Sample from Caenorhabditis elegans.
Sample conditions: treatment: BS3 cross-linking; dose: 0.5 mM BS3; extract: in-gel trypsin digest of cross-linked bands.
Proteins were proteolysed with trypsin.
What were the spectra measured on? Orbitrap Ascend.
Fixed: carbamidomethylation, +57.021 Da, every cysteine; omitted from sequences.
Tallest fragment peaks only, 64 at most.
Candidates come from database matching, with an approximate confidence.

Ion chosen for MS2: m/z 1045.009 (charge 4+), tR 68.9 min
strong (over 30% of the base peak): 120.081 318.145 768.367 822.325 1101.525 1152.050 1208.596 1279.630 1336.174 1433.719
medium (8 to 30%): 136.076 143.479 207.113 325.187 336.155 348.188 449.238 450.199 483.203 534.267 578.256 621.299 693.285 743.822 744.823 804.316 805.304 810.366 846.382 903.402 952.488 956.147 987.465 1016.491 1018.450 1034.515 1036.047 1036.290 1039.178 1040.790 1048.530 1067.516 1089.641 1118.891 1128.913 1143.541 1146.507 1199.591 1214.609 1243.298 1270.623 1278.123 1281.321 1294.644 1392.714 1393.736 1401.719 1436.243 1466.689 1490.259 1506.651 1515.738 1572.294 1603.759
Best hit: SFNTQDEPVQCSLIAALTDIQIEHGDQVDALFSWNSK
Assignment confidence: 90%
Alternatives: none
Chemical formula: C182H278N48O63S; Theoretical neutral mass: 4175.9746 Da; Share of listed intensity explained: 61%; Bonds covered: 23 of 36; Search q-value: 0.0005; Protein match: Condensin complex subunit capg-1 (capg-1, G5EFJ4); Residues: 762-798; Residues whose order the peaks leave open: S1-T4, P8-V9, D19-I20, Q21-E23, G25-D26, Q27-V28, A30-L31, N35-K37
Assigned peaks:
y23^2	1279.630
y20^2	1152.050
y21^2	1208.596
y24^2	1336.174
b7	822.325
y19^2	1101.525
y6	768.367
immonium F	120.081
y5	621.299
y8	952.488
b9	1018.450
y9	1067.516
internal PVQ	325.187
b7-NH3	805.304
y13	1466.689
y25^2	1392.714
y3	348.188
b10	1146.507
b7-H2O	804.316
b6	693.285
a2	207.113
y11	1294.644
y4	534.267
y20-NH3^2	1143.541
y23-H2O^2	1270.623
b13	1506.651
b4	450.199
y21-H2O^2	1199.591
y14	1603.759
b5	578.256
y26^2	1436.243
y17^2	987.465